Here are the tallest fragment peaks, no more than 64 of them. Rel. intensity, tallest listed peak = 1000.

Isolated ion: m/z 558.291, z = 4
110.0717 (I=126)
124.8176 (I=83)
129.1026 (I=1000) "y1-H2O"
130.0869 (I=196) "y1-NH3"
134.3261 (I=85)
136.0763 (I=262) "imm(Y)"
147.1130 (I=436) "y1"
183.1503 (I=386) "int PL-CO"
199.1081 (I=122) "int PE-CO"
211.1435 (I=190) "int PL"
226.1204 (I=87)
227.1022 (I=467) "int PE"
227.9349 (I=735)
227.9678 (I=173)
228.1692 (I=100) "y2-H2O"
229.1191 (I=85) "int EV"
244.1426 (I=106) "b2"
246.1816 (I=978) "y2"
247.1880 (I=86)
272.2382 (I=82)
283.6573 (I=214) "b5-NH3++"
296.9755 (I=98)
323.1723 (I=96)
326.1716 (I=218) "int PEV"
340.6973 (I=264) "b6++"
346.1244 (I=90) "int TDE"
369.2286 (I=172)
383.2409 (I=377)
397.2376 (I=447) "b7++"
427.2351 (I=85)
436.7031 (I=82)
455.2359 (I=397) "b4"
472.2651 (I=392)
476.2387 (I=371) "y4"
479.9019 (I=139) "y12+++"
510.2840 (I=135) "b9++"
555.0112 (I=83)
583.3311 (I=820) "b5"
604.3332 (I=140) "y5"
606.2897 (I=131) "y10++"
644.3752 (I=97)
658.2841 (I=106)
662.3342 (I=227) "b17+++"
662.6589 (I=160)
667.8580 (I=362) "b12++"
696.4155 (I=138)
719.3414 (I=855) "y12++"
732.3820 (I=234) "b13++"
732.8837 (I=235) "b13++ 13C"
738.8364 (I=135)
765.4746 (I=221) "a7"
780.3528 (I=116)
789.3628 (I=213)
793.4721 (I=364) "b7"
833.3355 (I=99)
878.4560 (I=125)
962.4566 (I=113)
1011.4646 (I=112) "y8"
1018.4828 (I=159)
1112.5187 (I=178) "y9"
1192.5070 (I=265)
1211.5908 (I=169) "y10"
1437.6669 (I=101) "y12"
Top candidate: RSPNKPLPEVTDEYKN(+0.98)DVK
Reliability: fairly confident
Modifications: deamidation on N16 | Formula: C97H156N26O34 | Calculated monoisotopic mass: 2229.1277 Da | Backbone bonds with an ion: 14 of 18 | Observed mass: 2229.135 Da | Residues whose order the peaks leave open: R1-S2, P3-N4, P8-E9, N16-D17

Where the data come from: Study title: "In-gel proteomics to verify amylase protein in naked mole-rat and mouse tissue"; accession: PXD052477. Species listed for the study: Mus musculus and Heterocephalus glaber. Sample details: extract: in-gel tryptic digest. Cleaved with trypsin. Fragmentation: HCD; instrument: Orbitrap Exploris 480.